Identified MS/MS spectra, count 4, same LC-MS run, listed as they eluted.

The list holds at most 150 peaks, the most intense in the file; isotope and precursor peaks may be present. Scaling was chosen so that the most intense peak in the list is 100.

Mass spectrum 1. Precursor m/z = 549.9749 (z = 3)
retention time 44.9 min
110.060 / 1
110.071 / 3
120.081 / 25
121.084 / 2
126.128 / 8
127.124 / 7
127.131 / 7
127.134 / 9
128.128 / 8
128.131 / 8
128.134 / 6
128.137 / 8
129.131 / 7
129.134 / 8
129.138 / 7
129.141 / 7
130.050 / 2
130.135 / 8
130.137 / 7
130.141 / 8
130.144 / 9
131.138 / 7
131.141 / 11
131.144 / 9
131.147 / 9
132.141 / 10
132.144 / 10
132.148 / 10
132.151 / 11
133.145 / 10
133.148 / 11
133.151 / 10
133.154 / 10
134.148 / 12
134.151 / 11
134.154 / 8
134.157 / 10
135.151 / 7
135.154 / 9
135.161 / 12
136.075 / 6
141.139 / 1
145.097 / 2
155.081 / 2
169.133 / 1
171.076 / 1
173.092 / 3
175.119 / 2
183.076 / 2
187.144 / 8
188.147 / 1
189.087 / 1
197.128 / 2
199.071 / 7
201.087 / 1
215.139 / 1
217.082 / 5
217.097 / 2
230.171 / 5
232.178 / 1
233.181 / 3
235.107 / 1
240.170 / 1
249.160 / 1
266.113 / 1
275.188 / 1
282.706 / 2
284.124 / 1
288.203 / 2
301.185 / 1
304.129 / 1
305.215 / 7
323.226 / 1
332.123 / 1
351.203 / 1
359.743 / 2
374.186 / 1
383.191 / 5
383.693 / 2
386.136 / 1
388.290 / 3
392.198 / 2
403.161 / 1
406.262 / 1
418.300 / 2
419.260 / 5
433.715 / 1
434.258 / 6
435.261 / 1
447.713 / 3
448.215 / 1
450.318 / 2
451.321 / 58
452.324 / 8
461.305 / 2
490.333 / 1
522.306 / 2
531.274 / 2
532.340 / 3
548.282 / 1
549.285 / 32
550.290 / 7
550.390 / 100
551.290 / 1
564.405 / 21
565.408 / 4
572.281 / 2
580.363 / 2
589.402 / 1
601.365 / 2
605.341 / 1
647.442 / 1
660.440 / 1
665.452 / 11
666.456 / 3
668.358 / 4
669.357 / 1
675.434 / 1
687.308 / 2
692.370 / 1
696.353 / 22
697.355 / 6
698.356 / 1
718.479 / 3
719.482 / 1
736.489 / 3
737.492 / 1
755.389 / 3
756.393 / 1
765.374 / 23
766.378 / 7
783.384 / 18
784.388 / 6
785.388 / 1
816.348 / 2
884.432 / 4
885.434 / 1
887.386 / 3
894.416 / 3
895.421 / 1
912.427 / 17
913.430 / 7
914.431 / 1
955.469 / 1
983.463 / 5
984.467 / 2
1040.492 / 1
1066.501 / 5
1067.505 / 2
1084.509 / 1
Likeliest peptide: (+304.21)-EDFSEATLK(+304.21) (confidence 99%)
Chemical formula: C61[13C]14H120N12[15N]4O24 | Monoisotopic mass: 1646.9012 Da | Mass error: +1.0 ppm | Residues the ladder does not order: D2-F3
Peak identities:
451.32 → y1
564.41 → y2
282.71 → y2++
665.45 → y3
736.49 → y4
434.26 → b1
696.35 → b3
783.38 → b4
912.43 → b5
983.46 → b6
1084.51 → b7
647.44 → y3-H2O
718.48 → y4-H2O
359.74 → y4-H2O++
531.27 → b2-H2O
765.37 → b4-H2O
894.42 → b5-H2O
1066.50 → b7-H2O
406.26 → a1
668.36 → a3
755.39 → a4
884.43 → a5
955.47 → a6
145.10 → internal AT-CO
155.08 → internal AT-H2O
173.09 → internal AT
183.08 → internal EA-H2O
187.14 → internal TL-CO
189.09 → internal SE-CO
197.13 → internal TL-H2O
199.07 → internal SE-H2O
201.09 → internal EA
215.14 → internal TL
217.08 → internal SE
217.10 → internal FS-H2O
235.11 → internal FS
120.08 → immonium F
305.22 → whole tag
126.13 → reporter
127.12 → reporter
127.13 → reporter
127.13 → reporter
128.13 → reporter
128.13 → reporter
128.13 → reporter
128.14 → reporter
129.13 → reporter
129.13 → reporter
129.14 → reporter
129.14 → reporter
130.14 → reporter
130.14 → reporter
130.14 → reporter
130.14 → reporter
131.14 → reporter
131.14 → reporter
131.14 → reporter
131.15 → reporter
132.14 → reporter
132.14 → reporter
132.15 → reporter
132.15 → reporter
133.15 → reporter
133.15 → reporter
133.15 → reporter
133.15 → reporter
134.15 → reporter
134.15 → reporter
134.15 → reporter
134.16 → reporter
135.15 → reporter
135.15 → reporter
135.16 → reporter
121.08 → immonium F isotope
188.15 → internal TL-CO isotope
435.26 → b1 isotope
452.32 → y1 isotope
565.41 → y2 isotope
666.46 → y3 isotope
669.36 → a3 isotope
697.36 → b3 isotope
698.36 → b3 2nd isotope
719.48 → y4-H2O isotope
737.49 → y4 isotope
756.39 → a4 isotope
766.38 → b4-H2O isotope
784.39 → b4 isotope
785.39 → b4 2nd isotope
885.43 → a5 isotope
895.42 → b5-H2O isotope
913.43 → b5 isotope
914.43 → b5 2nd isotope
984.47 → b6 isotope
1067.51 → b7-H2O isotope

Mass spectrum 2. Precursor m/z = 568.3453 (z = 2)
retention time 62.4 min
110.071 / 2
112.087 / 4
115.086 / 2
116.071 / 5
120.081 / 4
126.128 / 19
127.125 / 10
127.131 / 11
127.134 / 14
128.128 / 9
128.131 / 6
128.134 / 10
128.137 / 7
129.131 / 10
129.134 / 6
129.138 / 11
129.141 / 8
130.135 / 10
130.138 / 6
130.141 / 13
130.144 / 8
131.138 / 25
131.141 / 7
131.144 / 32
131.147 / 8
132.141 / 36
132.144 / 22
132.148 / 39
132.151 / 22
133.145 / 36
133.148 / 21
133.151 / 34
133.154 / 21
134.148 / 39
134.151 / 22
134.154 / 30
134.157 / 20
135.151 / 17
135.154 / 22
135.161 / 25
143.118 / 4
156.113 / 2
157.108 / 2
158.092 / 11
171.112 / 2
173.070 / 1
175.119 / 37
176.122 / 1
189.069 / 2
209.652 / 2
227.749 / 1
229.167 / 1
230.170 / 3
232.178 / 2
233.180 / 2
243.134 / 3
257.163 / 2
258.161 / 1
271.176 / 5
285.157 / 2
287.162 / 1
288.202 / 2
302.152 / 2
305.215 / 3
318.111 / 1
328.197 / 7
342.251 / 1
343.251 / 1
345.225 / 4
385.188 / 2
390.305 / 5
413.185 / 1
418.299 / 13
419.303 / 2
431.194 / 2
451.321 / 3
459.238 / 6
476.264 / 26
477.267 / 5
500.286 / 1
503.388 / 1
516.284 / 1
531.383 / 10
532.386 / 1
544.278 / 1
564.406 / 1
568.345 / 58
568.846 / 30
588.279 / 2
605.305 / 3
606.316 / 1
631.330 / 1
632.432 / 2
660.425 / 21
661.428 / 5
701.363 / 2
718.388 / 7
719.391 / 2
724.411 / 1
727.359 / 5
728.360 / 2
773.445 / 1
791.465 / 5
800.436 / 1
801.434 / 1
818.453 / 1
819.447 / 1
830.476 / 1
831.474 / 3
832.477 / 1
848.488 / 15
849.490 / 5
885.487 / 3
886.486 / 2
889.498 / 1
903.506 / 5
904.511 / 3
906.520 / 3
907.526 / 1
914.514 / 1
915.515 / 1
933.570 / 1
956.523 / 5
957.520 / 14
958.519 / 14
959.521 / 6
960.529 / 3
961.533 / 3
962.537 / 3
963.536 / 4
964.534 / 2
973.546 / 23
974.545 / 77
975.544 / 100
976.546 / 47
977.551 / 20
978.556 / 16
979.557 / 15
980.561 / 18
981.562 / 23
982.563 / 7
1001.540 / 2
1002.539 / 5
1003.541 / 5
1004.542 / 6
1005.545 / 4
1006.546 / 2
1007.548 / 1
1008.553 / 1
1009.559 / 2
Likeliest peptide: (+304.21)-LLEMGLR (confidence 99%)
Chemical formula: C44[13C]7H91N11[15N]2O13S | Monoisotopic mass: 1134.6756 Da | Mass error: +0.4 ppm | Residues the ladder does not order: none
Peak identities:
175.12 → y1
288.20 → y2
345.23 → y3
476.26 → y4
605.31 → y5
718.39 → y6
418.30 → b1
531.38 → b2
660.43 → b3
791.47 → b4
848.49 → b5
157.11 → y1-H2O
158.09 → y1-NH3
271.18 → y2-NH3
328.20 → y3-NH3
459.24 → y4-NH3
588.28 → y5-NH3
701.36 → y6-NH3
830.48 → b5-H2O
390.31 → a1
503.39 → a2
632.43 → a3
568.35 → precursor++
302.15 → internal MGL
318.11 → internal EMG
431.19 → internal LEMG
112.09 → immonium R-NH3
305.22 → whole tag
126.13 → reporter
127.13 → reporter
127.13 → reporter
127.13 → reporter
128.13 → reporter
128.13 → reporter
128.13 → reporter
128.14 → reporter
129.13 → reporter
129.13 → reporter
129.14 → reporter
129.14 → reporter
130.14 → reporter
130.14 → reporter
130.14 → reporter
130.14 → reporter
131.14 → reporter
131.14 → reporter
131.14 → reporter
131.15 → reporter
132.14 → reporter
132.14 → reporter
132.15 → reporter
132.15 → reporter
133.15 → reporter
133.15 → reporter
133.15 → reporter
133.15 → reporter
134.15 → reporter
134.15 → reporter
134.15 → reporter
134.16 → reporter
135.15 → reporter
135.15 → reporter
135.16 → reporter
176.12 → y1 isotope
419.30 → b1 isotope
477.27 → y4 isotope
532.39 → b2 isotope
568.85 → precursor++ isotope
661.43 → b3 isotope
719.39 → y6 isotope
849.49 → b5 isotope

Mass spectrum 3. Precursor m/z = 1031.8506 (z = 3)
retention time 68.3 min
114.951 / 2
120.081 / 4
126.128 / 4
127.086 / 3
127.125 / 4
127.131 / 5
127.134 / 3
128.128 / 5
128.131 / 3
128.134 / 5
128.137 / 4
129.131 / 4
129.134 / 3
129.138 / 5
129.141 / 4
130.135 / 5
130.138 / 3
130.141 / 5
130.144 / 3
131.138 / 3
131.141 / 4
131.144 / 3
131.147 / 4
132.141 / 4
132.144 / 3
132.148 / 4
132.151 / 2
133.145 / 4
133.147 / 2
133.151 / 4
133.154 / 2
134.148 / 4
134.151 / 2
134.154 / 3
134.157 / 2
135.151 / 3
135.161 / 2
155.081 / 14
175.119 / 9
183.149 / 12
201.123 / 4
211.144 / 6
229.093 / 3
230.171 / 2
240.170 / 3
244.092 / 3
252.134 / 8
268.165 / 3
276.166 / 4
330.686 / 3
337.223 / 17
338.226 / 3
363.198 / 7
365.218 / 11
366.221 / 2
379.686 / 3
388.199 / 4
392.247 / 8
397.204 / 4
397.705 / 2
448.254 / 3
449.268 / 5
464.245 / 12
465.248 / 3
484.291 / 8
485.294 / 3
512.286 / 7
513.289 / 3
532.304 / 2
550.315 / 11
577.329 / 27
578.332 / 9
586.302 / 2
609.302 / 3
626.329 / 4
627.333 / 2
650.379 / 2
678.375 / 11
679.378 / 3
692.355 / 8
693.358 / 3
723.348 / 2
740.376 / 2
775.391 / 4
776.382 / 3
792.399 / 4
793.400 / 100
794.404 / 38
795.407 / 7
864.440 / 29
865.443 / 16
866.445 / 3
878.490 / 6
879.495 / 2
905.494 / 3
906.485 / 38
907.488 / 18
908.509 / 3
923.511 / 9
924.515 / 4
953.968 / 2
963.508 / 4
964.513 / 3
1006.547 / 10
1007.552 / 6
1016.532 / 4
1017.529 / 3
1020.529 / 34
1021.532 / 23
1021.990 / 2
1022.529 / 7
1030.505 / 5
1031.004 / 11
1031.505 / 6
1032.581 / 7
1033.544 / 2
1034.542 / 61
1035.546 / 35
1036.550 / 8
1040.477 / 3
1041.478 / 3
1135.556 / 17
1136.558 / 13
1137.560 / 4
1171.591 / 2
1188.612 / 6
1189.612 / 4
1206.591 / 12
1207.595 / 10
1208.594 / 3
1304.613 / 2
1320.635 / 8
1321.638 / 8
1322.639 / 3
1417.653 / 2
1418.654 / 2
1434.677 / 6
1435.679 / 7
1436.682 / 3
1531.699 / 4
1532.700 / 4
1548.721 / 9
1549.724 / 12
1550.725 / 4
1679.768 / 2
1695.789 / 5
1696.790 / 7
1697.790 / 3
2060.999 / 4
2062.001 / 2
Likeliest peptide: (+304.21)-SGTQDIQPGPLFNNNADGVATDITSTR (confidence 99%)
Chemical formula: C124[13C]7H210N36[15N]2O48 | Monoisotopic mass: 3092.5335 Da | Mass error: -1.1 ppm | Residues the ladder does not order: P8-G9, P10-L11
Peak identities:
175.12 → y1
276.17 → y2
363.20 → y3
464.25 → y4
577.33 → y5
692.36 → y6
397.20 → y7++
864.44 → y8
963.51 → y9
1020.53 → y10
1135.56 → y11
1206.59 → y12
1320.64 → y13
1434.68 → y14
1548.72 → y15
1695.79 → y16
392.25 → b1
449.27 → b2
550.32 → b3
678.38 → b4
793.40 → b5
906.49 → b6
1034.54 → b7
1188.61 → b9
388.20 → y7-H2O++
1417.65 → y14-NH3
1531.70 → y15-NH3
1021.99 → y20-NH3++
532.30 → b3-H2O
775.39 → b5-H2O
1016.53 → b7-H2O
1171.59 → b9-NH3
650.38 → a4
878.49 → a6
1006.55 → a7
127.09 → internal PG-CO
155.08 → internal PG
183.15 → internal PL-CO
211.14 → internal PL
229.09 → internal NN
244.09 → internal QD
252.13 → internal PGP
268.17 → internal GPL
365.22 → internal PGPL
512.29 → internal PGPLF
626.33 → internal PGPLFN
120.08 → immonium F
126.13 → reporter
127.13 → reporter
127.13 → reporter
127.13 → reporter
128.13 → reporter
128.13 → reporter
128.13 → reporter
128.14 → reporter
129.13 → reporter
129.13 → reporter
129.14 → reporter
129.14 → reporter
130.14 → reporter
130.14 → reporter
130.14 → reporter
130.14 → reporter
131.14 → reporter
131.14 → reporter
131.14 → reporter
131.15 → reporter
132.14 → reporter
132.14 → reporter
132.15 → reporter
132.15 → reporter
133.15 → reporter
133.15 → reporter
133.15 → reporter
133.15 → reporter
134.15 → reporter
134.15 → reporter
134.15 → reporter
134.16 → reporter
135.15 → reporter
135.16 → reporter
366.22 → internal PGPL isotope
397.71 → y7++ isotope
465.25 → y4 isotope
513.29 → internal PGPLF isotope
578.33 → y5 isotope
627.33 → internal PGPLFN isotope
679.38 → b4 isotope
693.36 → y6 isotope
794.40 → b5 isotope
795.41 → b5 2nd isotope
865.44 → y8 isotope
866.45 → y8 2nd isotope
879.50 → a6 isotope
907.49 → b6 isotope
964.51 → y9 isotope
1007.55 → a7 isotope
1017.53 → b7-H2O isotope
1021.53 → y10 isotope
1022.53 → y10 2nd isotope
1035.55 → b7 isotope
1036.55 → b7 2nd isotope
1136.56 → y11 isotope
1137.56 → y11 2nd isotope
1189.61 → b9 isotope
1207.60 → y12 isotope
1208.59 → y12 2nd isotope
1321.64 → y13 isotope
1322.64 → y13 2nd isotope
1418.65 → y14-NH3 isotope
1435.68 → y14 isotope
1436.68 → y14 2nd isotope
1532.70 → y15-NH3 isotope
1549.72 → y15 isotope
1550.73 → y15 2nd isotope
1696.79 → y16 isotope
1697.79 → y16 2nd isotope

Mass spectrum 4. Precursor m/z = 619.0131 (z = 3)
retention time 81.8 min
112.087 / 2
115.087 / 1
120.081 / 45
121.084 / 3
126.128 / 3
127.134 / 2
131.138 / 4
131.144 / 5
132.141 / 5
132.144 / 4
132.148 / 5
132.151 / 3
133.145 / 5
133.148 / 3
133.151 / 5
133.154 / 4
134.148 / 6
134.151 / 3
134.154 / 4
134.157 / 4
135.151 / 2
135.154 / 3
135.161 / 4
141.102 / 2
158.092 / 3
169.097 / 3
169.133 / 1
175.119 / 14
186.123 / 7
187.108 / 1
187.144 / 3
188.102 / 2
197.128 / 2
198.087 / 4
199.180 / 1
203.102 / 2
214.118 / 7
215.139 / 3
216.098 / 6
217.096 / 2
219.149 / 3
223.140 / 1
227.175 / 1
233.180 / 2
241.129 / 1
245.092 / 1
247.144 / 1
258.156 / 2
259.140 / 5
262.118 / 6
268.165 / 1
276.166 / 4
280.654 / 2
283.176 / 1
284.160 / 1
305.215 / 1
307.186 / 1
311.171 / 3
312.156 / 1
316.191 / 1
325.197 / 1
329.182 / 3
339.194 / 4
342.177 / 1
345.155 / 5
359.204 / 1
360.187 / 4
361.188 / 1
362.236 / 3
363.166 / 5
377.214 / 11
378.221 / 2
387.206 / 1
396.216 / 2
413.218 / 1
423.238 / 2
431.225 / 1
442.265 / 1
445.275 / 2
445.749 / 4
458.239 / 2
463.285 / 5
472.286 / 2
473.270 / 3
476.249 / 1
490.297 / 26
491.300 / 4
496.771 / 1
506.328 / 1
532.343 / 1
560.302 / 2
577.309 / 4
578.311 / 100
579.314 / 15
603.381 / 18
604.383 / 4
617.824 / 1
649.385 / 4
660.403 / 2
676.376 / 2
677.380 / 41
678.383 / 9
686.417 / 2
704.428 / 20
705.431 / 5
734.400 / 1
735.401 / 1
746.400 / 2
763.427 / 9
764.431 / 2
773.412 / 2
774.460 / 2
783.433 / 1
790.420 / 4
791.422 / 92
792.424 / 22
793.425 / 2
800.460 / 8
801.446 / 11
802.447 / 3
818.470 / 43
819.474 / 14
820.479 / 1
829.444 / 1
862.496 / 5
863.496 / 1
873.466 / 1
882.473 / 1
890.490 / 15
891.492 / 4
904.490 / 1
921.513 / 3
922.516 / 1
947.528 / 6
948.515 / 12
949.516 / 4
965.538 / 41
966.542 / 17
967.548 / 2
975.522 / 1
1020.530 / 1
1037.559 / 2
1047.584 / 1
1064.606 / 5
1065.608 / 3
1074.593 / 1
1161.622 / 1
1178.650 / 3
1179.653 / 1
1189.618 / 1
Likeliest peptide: (+304.21)-GTDVNVFNTILTTR (confidence 99%)
Chemical formula: C75[13C]7H136N20[15N]2O26 | Monoisotopic mass: 1854.0172 Da | Mass error: +0.2 ppm | Residues the ladder does not order: none
Peak identities:
175.12 → y1
276.17 → y2
377.21 → y3
490.30 → y4
603.38 → y5
704.43 → y6
818.47 → y7
965.54 → y8
1064.61 → y9
1178.65 → y10
362.24 → b1
463.29 → b2
578.31 → b3
677.38 → b4
791.42 → b5
890.49 → b6
1037.56 → b7
158.09 → y1-NH3
258.16 → y2-H2O
259.14 → y2-NH3
359.20 → y3-H2O
360.19 → y3-NH3
472.29 → y4-H2O
473.27 → y4-NH3
686.42 → y6-H2O
800.46 → y7-H2O
801.45 → y7-NH3
947.53 → y8-H2O
948.52 → y8-NH3
1047.58 → y9-NH3
1161.62 → y10-NH3
445.28 → b2-H2O
560.30 → b3-H2O
773.41 → b5-H2O
873.47 → b6-NH3
1020.53 → b7-NH3
649.39 → a4
763.43 → a5
862.50 → a6
186.12 → internal VN-CO
187.14 → internal TI-CO
188.10 → internal NT-CO
197.13 → internal TI-H2O
198.09 → internal NT-H2O
199.18 → internal IL-CO
203.10 → internal TT
214.12 → internal VN
215.14 → internal TI
216.10 → internal NT
219.15 → internal VF-CO
227.18 → internal IL
247.14 → internal VF
262.12 → internal FN
311.17 → internal NTI-H2O
329.18 → internal NTI
345.16 → internal FNT-H2O
361.19 → internal NVF
363.17 → internal FNT
442.27 → internal NTIL
476.25 → internal FNTI
112.09 → immonium R-NH3
120.08 → immonium F
305.22 → whole tag
126.13 → reporter
127.13 → reporter
131.14 → reporter
131.14 → reporter
132.14 → reporter
132.14 → reporter
132.15 → reporter
132.15 → reporter
133.15 → reporter
133.15 → reporter
133.15 → reporter
133.15 → reporter
134.15 → reporter
134.15 → reporter
134.15 → reporter
134.16 → reporter
135.15 → reporter
135.15 → reporter
135.16 → reporter
121.08 → immonium F isotope
378.22 → y3 isotope
491.30 → y4 isotope
579.31 → b3 isotope
604.38 → y5 isotope
678.38 → b4 isotope
705.43 → y6 isotope
764.43 → a5 isotope
792.42 → b5 isotope
793.43 → b5 2nd isotope
802.45 → y7-NH3 isotope
819.47 → y7 isotope
820.48 → y7 2nd isotope
863.50 → a6 isotope
891.49 → b6 isotope
949.52 → y8-NH3 isotope
966.54 → y8 isotope
967.55 → y8 2nd isotope
1065.61 → y9 isotope
1179.65 → y10 isotope

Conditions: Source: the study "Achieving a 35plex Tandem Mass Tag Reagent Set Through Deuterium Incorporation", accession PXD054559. Sample species: Homo sapiens. Recorded for this sample: material: cells. Enzyme: trypsin. Ion dissociation was performed by HCD.